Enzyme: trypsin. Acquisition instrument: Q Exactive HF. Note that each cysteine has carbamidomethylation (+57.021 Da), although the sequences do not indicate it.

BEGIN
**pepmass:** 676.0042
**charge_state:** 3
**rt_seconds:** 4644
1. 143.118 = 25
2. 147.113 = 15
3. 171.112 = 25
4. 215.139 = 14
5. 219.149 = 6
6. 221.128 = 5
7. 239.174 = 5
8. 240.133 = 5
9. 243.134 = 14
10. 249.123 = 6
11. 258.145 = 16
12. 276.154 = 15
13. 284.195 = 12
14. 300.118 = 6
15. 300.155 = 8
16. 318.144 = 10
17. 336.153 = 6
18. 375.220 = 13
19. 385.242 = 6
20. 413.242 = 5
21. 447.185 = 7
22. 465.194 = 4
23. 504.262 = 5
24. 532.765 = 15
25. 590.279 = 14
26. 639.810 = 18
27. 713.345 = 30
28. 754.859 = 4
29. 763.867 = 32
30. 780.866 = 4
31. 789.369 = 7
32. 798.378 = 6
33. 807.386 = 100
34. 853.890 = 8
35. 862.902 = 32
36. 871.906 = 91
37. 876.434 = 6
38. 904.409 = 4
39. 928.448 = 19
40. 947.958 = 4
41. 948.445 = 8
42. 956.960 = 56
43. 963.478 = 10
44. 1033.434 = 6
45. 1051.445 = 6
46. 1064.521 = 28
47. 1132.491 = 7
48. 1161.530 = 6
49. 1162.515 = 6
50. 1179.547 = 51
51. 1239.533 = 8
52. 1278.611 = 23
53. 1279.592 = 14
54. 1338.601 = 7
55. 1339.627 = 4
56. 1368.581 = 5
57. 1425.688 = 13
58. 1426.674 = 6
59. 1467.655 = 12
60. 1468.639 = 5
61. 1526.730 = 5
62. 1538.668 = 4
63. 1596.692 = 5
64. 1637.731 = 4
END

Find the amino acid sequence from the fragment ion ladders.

In neutral form, the 3+ precursor at m/z 676.0042 has a mass of 2024.991 Da.

y-ion ladder, read starting at the C-terminus, from H2O plus a proton (19.018):
y1 147.113: +128.095 = K
y2 276.154: +129.041 = E
y3 375.220: +99.066 = V
y4 504.262: +129.042 = E
y 876.434: +372.172 = maybe W + W
y 963.478: +87.044 = S
y 1064.521: +101.043 = T
y 1179.547: +115.026 = D
y 1278.611: +99.064 = V
y 1425.688: +147.077 = F
y 1526.730: +101.042 = T
Delta mass, final y ion to intact peptide (MH+): 499.27 = a gap of unknown composition

For the b series, read from the N-terminus and start from a proton (1.007):
b2 171.112: +170.105 = possibly A + V, or G + L/I (order not shown)
b3 284.195: +113.083 = L/I
b4 413.242: +129.047 = E

b 413.242 plus y 1526.730 differs from the neutral mass plus two protons by 87.03 = S

Reading, N- to C-terminus: <gap 170.105>LESTFVDTS<gap 372.172>EVEK (unresolved stretches are given as masses). Leu and Ile weigh the same, so both are written L.

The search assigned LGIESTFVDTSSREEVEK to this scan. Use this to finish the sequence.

LG weighs 170.106, for the gap of 170.105.
SRE weighs 372.176, for the gap of 372.172.
Whole peptide: calculated 2024.990 Da, measured 2024.991.

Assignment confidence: 99%
Labelled peaks:
a(2)	143.118
y(1)	147.113
b(2)	171.112
int. IE-CO	215.139
int. TF-CO	221.128
int. IE	243.134
int. TF	249.123
y(2)-H2O	258.145
y(2)	276.154
b(3)	284.195
int. GIE	300.155
int. STF-H2O	318.144
int. STF	336.153
y(3)	375.220
a(4)	385.242
b(4)	413.242
int. ESTF	465.194
y(4)	504.262
y(9) 2+	532.765
y(10) 2+	590.279
y(11) 2+	639.810
y(12) 2+	713.345
y(13)-H2O 2+	754.859
y(13) 2+	763.867
y(14)-H2O 2+	798.378
y(14) 2+	807.386
y(15)-H2O 2+	862.902
y(15) 2+	871.906
y(7)	876.434
y(16) 2+	928.448
y(17)-H2O 2+	947.958
y(17)-NH3 2+	948.445
y(17) 2+	956.960
y(8)	963.478
y(9)	1064.521
y(10)-H2O	1161.530
y(10)-NH3	1162.515
y(10)	1179.547
y(11)	1278.611
y(12)	1425.688
y(13)	1526.730